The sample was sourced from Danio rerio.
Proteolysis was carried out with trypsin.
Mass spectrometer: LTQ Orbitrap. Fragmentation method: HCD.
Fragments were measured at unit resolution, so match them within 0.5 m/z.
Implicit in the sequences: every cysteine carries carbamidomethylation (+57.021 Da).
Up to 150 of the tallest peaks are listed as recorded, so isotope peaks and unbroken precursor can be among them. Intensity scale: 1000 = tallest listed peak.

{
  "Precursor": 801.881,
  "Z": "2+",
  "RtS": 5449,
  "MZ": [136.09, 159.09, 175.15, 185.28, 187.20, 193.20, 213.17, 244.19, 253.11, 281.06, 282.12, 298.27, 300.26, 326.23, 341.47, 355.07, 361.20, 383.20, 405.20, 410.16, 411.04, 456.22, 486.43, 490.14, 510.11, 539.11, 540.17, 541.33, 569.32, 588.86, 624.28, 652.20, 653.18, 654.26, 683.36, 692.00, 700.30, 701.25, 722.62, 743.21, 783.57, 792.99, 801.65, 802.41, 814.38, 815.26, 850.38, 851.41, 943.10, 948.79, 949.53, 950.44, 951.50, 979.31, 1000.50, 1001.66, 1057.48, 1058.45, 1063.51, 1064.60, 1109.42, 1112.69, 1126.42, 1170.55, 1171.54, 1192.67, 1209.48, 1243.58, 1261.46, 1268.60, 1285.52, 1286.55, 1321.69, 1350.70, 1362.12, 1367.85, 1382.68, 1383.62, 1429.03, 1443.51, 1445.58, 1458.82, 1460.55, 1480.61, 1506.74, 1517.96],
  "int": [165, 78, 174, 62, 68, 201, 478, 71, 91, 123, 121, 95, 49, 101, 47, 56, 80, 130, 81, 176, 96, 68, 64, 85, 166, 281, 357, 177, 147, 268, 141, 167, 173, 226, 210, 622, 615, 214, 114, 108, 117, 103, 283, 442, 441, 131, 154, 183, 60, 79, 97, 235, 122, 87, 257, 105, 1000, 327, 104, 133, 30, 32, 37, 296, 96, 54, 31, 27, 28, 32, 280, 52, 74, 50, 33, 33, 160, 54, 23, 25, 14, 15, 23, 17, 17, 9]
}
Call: GYPDIGWNPIEGER 99%
Monoisotopic mass: 1601.7474 Da
Intensity explained: 46%
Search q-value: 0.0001
Stretches of unproven order: G1-Y2, P9-I10, G12-E13
Peaks accounted for:
136.09,immonium Y
159.09,immonium W
175.15,y1
193.20,a2
300.26,b3-H2O
361.20,y3
405.20,a4
490.14,y4
683.36,y6-NH3
692.00,y12²⁺
700.30,y6
701.25,y6+i
792.99,parent-H2O²⁺
814.38,y7
815.26,y7+i
1000.50,y8
1001.66,y8+i
1057.48,y9
1058.45,y9+i
1170.55,y10
1171.54,y10+i
1268.60,y11-NH3
1285.52,y11
1286.55,y11+i
1382.68,y12
1383.62,y12+i